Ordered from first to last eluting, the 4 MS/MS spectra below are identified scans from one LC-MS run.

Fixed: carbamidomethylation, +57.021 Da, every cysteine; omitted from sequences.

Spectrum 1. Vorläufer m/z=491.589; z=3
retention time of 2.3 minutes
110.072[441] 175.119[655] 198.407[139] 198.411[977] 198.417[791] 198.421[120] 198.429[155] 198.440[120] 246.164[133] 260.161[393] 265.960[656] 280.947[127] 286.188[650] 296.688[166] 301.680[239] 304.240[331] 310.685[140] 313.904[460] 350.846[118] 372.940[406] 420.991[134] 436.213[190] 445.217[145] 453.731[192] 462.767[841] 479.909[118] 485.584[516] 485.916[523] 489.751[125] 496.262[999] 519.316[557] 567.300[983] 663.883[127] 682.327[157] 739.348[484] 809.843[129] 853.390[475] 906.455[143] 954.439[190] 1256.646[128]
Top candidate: RKPHTNGDAPSHR
Estimated probability: 99%
Runners-up: none close
Elemental formula: C60H97N25O19
Monoisotopic mass: 1471.7393 Da
Cleavages seen: 7 of 12
Observed mass: 1471.745 Da
Residues the ladder does not order: R1-H4, P10-H12
Explained peaks:
m/z 496.262: y4
m/z 567.300: y5
m/z 175.119: y1
m/z 519.316: b4
m/z 485.916: p-NH3(3+)
m/z 485.584: p-H2O(3+)
m/z 739.348: y7
m/z 853.390: y8
m/z 110.072: immonium H
m/z 260.161: b4(2+)
m/z 301.680: b5-H2O(2+)
m/z 453.731: b8(2+)
m/z 954.439: y9
m/z 682.327: y6
m/z 445.217: b8-NH3(2+)
m/z 906.455: b8
m/z 310.685: b5(2+)

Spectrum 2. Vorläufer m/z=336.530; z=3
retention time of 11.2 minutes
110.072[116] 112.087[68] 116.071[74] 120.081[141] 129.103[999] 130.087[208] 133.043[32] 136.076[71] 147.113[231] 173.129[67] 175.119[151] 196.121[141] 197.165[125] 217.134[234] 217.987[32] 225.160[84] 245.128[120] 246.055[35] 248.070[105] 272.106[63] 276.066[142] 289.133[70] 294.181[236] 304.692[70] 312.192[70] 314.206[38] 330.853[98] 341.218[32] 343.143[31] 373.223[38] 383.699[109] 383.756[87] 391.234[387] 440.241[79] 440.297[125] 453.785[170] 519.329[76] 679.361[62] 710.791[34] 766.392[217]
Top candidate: KLSCKPFK
Estimated probability: 99%
Runners-up: none close
Elemental formula: C46H78N12O11S
Monoisotopic mass: 1006.5634 Da
Cleavages seen: 7 of 7
Observed mass: 1006.568 Da
Residues the ladder does not order: none
Explained peaks:
m/z 129.103: y1-H2O
m/z 391.234: y3
m/z 294.181: y2
m/z 147.113: y1
m/z 766.392: y6
m/z 130.087: y1-NH3
m/z 196.121: y3(2+)
m/z 120.081: immonium F
m/z 245.128: b4(2+)
m/z 383.699: y6(2+)
m/z 248.070: int(SC)
m/z 330.853: p-NH3(3+)
m/z 225.160: b2-NH3
m/z 440.241: y7(2+)
m/z 519.329: y4
m/z 312.192: b3-NH3
m/z 289.133: int(CK)
m/z 679.361: y5
m/z 373.223: y3-H2O
m/z 133.043: immonium C(cam)

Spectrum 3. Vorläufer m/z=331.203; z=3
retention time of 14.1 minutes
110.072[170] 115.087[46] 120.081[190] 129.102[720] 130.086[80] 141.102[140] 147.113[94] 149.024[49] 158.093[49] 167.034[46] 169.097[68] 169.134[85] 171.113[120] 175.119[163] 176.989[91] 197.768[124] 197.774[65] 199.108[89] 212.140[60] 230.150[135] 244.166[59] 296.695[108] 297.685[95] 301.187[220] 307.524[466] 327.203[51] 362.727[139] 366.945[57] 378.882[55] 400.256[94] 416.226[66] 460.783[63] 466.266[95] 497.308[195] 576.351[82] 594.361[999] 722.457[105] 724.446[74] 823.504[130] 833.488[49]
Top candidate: APTKPPVGPK
Estimated probability: 99%
Runners-up: none close
Elemental formula: C46H78N12O12
Monoisotopic mass: 990.5862 Da
Cleavages seen: 9 of 9
Observed mass: 990.587 Da
Residues the ladder does not order: none
Explained peaks:
m/z 594.361: y6
m/z 129.102: y1-H2O
m/z 307.524: y9(3+)
m/z 301.187: y3
m/z 497.308: y5
m/z 141.102: a2
m/z 230.150: int(TK)
m/z 823.504: y8
m/z 171.113: int(PT-CO)
m/z 722.457: y7
m/z 297.685: y6(2+)
m/z 147.113: y1
m/z 400.256: y4
m/z 199.108: int(PT)
m/z 130.086: y1-NH3
m/z 169.097: b2
m/z 460.783: y9(2+)
m/z 212.140: int(TK-H2O)
m/z 244.166: y2
m/z 327.203: int(PTK)

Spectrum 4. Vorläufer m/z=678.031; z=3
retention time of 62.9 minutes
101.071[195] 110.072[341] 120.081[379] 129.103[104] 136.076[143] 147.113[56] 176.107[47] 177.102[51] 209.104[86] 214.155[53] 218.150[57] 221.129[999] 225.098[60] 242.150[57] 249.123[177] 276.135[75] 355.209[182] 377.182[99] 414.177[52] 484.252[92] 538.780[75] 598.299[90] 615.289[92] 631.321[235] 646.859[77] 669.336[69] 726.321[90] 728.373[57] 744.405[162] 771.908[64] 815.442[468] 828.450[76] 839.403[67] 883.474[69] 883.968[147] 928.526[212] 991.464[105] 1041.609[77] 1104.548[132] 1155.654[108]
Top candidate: TFQLYSHNLIALFEHAK
Estimated probability: 99%
Runners-up: none close
Elemental formula: C96H142N24O25
Monoisotopic mass: 2031.0578 Da
Cleavages seen: 14 of 16
Observed mass: 2031.071 Da
Residues the ladder does not order: T1-F2, Y5-S6
Explained peaks:
m/z 221.129: a2
m/z 815.442: y7
m/z 120.081: immonium F
m/z 110.072: immonium H
m/z 631.321: y5
m/z 928.526: y8
m/z 101.071: immonium Q
m/z 355.209: y3
m/z 249.123: b2
m/z 744.405: y6
m/z 883.968: y15-NH3(2+)
m/z 136.076: immonium Y
m/z 1104.548: b9
m/z 1155.654: y10
m/z 991.464: b8
m/z 129.103: y1-H2O
m/z 377.182: b3
m/z 484.252: y4
m/z 209.104: int(HA)
m/z 646.859: y11(2+)
m/z 1041.609: y9
m/z 828.450: y14(2+)
m/z 276.135: int(FQ)
m/z 883.474: y15-H2O(2+)
m/z 771.908: y13(2+)
m/z 225.098: int(SH)
m/z 218.150: y2
m/z 242.150: int(QL)
m/z 147.113: y1
m/z 214.155: int(QL-CO)
m/z 414.177: int(FEH)

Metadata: Organism: Homo sapiens. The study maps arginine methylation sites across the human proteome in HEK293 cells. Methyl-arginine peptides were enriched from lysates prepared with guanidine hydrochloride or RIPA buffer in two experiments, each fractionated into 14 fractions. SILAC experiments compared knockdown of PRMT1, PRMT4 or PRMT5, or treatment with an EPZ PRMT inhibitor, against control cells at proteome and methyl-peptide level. Conditions of this sample: strain: HEK293; material: cells; fraction: 12. Proteolytic enzyme: trypsin. Fragmentation technique: HCD.